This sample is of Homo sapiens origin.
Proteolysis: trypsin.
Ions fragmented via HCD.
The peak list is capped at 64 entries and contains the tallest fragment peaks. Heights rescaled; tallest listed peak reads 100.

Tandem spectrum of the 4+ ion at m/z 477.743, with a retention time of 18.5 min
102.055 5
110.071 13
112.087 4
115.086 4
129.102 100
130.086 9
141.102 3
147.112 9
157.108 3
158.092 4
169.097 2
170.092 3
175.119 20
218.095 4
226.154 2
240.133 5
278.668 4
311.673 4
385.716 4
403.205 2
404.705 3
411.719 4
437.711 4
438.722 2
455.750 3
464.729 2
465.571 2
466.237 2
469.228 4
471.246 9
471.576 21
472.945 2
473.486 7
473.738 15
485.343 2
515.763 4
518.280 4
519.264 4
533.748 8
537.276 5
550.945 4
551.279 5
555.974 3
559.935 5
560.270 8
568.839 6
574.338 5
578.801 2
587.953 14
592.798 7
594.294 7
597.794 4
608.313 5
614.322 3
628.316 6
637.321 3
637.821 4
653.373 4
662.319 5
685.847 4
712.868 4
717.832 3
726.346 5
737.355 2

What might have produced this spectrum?
  KEAKQEKEEADRYQR: secure

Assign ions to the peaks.
  175.119 y1
  466.237 y3
  311.673 y4 2+
  404.705 y6 2+
  469.228 y7 2+
  533.748 y8 2+
  597.794 y9 2+
  662.319 y10 2+
  726.346 y11 2+
  550.945 y13 3+
  157.108 y1-H2O
  158.092 y1-NH3
  717.832 y11-NH3 2+
  240.133 b2-H2O
  712.868 b12-H2O 2+
  473.486 precursor-NH3 4+
  102.055 E immonium
  112.087 R-NH3 immonium
  473.738 precursor-NH3 4+ iso1
  551.279 y13 3+ iso1

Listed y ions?
y1, y3, y4, y6, y7, y8, y9, y10, y11 and y13.